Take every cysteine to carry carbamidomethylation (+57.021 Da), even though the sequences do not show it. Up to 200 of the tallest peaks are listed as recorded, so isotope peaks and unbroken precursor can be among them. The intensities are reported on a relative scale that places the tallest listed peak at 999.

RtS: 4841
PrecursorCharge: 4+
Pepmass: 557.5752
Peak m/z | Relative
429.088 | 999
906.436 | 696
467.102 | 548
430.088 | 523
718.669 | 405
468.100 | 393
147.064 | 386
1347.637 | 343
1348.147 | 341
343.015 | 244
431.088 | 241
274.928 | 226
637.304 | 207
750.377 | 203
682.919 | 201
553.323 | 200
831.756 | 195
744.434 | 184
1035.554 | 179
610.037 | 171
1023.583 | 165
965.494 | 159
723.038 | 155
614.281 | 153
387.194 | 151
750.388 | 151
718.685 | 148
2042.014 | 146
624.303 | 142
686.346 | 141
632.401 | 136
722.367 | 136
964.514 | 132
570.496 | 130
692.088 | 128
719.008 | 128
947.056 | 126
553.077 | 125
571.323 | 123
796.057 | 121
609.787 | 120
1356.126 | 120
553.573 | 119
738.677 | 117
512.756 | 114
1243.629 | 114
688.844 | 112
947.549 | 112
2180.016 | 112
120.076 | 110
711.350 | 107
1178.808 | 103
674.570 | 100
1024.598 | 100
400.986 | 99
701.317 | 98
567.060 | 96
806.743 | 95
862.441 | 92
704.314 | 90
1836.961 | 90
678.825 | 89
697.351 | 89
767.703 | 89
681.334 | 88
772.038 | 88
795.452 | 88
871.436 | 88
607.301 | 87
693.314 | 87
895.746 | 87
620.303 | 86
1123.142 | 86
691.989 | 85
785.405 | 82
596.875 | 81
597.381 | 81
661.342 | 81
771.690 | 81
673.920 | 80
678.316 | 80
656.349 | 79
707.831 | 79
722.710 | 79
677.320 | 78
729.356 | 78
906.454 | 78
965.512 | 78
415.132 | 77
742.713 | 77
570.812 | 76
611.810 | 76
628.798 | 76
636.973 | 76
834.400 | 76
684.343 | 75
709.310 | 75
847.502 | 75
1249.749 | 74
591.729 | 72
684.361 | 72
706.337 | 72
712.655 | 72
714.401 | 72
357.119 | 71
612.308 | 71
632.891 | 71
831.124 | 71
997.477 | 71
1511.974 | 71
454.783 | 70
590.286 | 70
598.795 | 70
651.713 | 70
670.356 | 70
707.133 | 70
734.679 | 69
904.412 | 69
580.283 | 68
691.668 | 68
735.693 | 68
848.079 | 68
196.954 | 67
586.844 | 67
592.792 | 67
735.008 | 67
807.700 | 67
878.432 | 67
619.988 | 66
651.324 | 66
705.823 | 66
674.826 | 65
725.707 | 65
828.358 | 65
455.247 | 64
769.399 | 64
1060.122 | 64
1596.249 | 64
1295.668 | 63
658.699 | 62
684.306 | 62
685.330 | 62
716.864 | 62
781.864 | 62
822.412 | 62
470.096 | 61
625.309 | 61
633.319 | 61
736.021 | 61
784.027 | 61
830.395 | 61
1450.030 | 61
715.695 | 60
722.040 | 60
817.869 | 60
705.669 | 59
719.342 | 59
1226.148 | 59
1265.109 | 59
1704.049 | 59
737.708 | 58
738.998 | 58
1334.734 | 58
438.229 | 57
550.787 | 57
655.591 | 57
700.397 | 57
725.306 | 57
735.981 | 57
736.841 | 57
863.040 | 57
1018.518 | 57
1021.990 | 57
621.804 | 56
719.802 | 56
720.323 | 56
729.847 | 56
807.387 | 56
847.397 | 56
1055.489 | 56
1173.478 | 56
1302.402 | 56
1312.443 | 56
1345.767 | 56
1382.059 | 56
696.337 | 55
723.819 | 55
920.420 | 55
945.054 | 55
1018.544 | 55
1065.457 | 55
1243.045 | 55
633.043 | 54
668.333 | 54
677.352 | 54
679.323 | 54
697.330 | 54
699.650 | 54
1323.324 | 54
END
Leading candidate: KKPISIGLLGNAATIFDELAR [weak, 60%]
Matched peaks: 750.377 y(6), 964.514 y(8), 1035.554 y(9), 700.397 y(20)^3, 596.875 b(12)^2, 632.401 b(13)^2, 682.919 b(14)^2, 1018.518 y(9)-NH3, 673.920 b(14)-H2O^2, 553.077 p-H2O^4, 553.323 p-NH3^4, 553.573 p-NH3^4 M+1, 597.381 b(12)^2 M+1, 965.512 y(8) M+1

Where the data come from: The sample under study is from Cuniculiplasma divulgatum. Enzyme used for proteolysis: trypsin.